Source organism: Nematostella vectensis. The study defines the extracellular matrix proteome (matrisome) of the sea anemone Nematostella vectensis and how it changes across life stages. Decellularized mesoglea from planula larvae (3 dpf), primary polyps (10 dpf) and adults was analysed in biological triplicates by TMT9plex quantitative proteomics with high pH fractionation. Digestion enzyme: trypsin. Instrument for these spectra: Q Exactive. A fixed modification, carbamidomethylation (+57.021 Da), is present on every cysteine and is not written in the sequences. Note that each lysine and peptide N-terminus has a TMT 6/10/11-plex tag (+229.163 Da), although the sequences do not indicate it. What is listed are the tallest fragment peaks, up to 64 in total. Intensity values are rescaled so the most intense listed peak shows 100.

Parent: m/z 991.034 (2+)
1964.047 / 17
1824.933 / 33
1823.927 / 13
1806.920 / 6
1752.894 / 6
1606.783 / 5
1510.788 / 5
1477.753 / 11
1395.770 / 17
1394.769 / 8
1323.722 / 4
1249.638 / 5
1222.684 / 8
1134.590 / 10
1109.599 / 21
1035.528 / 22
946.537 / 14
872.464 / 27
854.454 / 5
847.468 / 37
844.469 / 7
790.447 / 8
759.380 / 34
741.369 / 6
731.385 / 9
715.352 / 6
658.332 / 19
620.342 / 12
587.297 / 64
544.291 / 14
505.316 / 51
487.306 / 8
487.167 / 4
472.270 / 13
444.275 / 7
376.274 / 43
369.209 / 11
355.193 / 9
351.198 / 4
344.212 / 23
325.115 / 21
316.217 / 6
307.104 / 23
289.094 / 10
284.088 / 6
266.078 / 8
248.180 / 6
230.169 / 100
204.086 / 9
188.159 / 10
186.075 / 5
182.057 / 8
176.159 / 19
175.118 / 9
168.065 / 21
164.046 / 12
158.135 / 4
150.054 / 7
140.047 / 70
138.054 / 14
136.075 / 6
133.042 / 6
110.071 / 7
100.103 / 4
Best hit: NQDATIYVGGLDEK (very strong, 99%)
Theoretical neutral mass: 1980.0570 Da
Intensity explained: 56%
Protein match: Splicing factor 3B subunit 4 (NEMVEDRAFT_v1g165384, A7S1S3)
Organism: Nematostella vectensis
Neutral mass: 1980.053 Da
Matched peaks: 230.169 [intact tag], 587.297 [b3], 505.316 [y2], 376.274 [y1], 847.468 [y6], 759.380 [b5], 872.464 [b6], 344.212 [b1], 1035.528 [b7], 1109.599 [y8], 658.332 [b4], 946.537 [y7], 472.270 [b2], 620.342 [y3], 1134.590 [b8], 731.385 [a5], 790.447 [y5], 487.306 [y2-H2O], 1222.684 [y9], 1394.769 [y11], 444.275 [a2], 844.469 [a6], 741.369 [b5-H2O], 316.217 [a1], 136.075 [Imm-Y], 854.454 [b6-H2O], 1323.722 [y10]